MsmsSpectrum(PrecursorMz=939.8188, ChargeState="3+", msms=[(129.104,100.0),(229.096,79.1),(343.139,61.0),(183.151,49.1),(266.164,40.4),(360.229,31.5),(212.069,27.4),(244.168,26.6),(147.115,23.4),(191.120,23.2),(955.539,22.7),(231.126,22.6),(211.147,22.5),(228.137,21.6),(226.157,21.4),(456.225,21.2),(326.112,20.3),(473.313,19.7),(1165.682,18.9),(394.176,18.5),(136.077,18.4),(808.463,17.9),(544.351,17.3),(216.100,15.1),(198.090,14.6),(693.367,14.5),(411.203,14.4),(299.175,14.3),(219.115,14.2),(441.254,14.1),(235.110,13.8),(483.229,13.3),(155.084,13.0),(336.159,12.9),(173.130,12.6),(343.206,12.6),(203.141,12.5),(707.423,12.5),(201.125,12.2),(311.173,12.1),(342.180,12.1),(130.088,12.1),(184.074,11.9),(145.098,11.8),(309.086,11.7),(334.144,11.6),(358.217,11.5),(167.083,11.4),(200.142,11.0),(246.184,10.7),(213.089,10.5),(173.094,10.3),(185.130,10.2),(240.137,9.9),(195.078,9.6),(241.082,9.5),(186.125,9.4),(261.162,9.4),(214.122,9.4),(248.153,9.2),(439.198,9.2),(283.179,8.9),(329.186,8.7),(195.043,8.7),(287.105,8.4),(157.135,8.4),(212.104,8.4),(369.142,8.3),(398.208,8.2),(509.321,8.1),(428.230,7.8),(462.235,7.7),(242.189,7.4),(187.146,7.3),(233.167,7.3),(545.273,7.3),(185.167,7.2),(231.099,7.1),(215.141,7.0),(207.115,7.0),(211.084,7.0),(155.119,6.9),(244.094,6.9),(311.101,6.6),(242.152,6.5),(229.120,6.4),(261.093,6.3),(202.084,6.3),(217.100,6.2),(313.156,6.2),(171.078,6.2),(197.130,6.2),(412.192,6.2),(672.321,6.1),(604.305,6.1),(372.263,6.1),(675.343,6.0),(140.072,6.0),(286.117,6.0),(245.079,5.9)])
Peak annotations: {"y1-H2O": 129.10, "b2": 229.10, "b3": 343.14, "y3": 360.23, "b2-NH3": 212.07, "y1": 147.12, "y8": 955.54, "b4": 456.23, "b3-NH3": 326.11, "y4": 473.31, "y10": 1165.68, "int. FTY-H2O": 394.18, "immonium Y": 136.08, "y7": 808.46, "y5": 544.35, "int. PIFTYA": 693.37, "int. AIN": 299.18, "int. FTYA": 483.23, "int. TYA": 336.16, "y3-NH3": 343.21, "y6": 707.42, "int. LNT-H2O": 311.17, "int. NNI": 342.18, "y1-NH3": 130.09, "int. PIF": 358.22, "y2": 246.18, "b4-NH3": 439.20, "int. LNT": 329.19, "int. N(deam)GN": 287.11, "a4": 428.23, "int. NIFS": 462.24, "b2-H2O": 211.08, "int. FTY": 412.19, "b6-H2O": 672.32}
Interpretation: NNNIFSLNTIFSN(deam)GNPIFTYAINVK as its M+1 isotope (35%) or NNNIFSLN(deam)TIFSN(deam)GNPIFTYAINVK (25%) or NNNIFSLNTIFSN(deam)GN(deam)PIFTYAINVK (10%) or NNNIFSLN(deam)TIFSNGNPIFTYAINVK as its M+1 isotope (10%)
Precursor neutral mass: 2816.435 Da (M+1 peak)

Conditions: Source organism: Borreliella burgdorferi. Conditions of this sample: strain: B31; time: stationary phase; method: Q Exactive.